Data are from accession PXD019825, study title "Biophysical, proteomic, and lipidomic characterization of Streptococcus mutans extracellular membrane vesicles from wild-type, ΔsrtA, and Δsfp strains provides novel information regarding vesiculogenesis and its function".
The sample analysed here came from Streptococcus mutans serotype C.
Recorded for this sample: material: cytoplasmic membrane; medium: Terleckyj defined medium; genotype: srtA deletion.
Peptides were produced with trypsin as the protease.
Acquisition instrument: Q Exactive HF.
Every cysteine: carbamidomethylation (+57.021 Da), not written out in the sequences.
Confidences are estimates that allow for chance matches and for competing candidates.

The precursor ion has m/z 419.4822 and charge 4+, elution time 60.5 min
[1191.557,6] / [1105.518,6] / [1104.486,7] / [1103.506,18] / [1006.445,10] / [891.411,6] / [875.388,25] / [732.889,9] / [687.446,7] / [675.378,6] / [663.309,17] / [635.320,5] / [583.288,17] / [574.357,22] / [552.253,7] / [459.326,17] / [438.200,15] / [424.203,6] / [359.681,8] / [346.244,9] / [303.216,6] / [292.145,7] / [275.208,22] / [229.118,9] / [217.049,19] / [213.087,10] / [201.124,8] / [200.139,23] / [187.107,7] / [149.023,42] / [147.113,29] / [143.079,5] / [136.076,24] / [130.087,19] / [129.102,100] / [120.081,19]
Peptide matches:
  IPDVRDYELDLAKK, 0.99
Mods: none
Elemental formula: C75H123N19O24
Precursor mass error: +0.5 ppm
Share of listed intensity explained: 46%
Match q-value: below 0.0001
Protein match: Acetyltransferase (IGS65_007985, A0AAX1K1P1)
Organism: Streptococcus mutans
Order not shown by the fragments: I1-P2, V4-E8
Labelled peaks: 129.102 y1-H2O; 130.087 y1-NH3; 136.076 imm Y; 147.113 y1; 275.208 y2; 346.244 y3; 459.326 y4; 574.357 y5; 675.378 y11²⁺; 687.446 y6; 732.889 y12²⁺